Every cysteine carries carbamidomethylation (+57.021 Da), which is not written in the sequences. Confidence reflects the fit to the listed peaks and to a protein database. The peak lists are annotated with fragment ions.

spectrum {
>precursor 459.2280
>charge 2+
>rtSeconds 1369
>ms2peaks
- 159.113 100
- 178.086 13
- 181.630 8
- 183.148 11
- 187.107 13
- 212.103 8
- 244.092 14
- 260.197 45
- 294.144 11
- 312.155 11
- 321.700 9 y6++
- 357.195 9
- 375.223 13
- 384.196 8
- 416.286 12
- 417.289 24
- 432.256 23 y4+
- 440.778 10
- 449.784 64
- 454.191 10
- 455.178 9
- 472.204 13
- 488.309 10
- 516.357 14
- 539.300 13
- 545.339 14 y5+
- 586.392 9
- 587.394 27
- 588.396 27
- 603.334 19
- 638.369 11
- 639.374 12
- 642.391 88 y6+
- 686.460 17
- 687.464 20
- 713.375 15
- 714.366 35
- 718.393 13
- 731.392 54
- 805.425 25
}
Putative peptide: DCPISGLR
Chance of being right: 90%
Molecular formula: C37H64N12O13S
Calculated monoisotopic mass: 916.4437 Da
Precursor error: -2.4 ppm
Share of listed intensity explained: 16%
Backbone bonds with an ion: 3 of 7
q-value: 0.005
Protein match: Putative oxidoreductase TDA3 (TDA3, P38758)
Position in protein: 351-358
Protein's organism: Saccharomyces cerevisiae

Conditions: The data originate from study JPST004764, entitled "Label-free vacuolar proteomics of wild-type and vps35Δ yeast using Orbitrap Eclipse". Organism(s): Saccharomyces cerevisiae. Experimental condition: strain: BY4741; material: isolated vacuoles; genotype: vps35 deletion; time: stationary phase. Proteins were proteolysed with trypsin. Run on Orbitrap Eclipse, fragmented with HCD.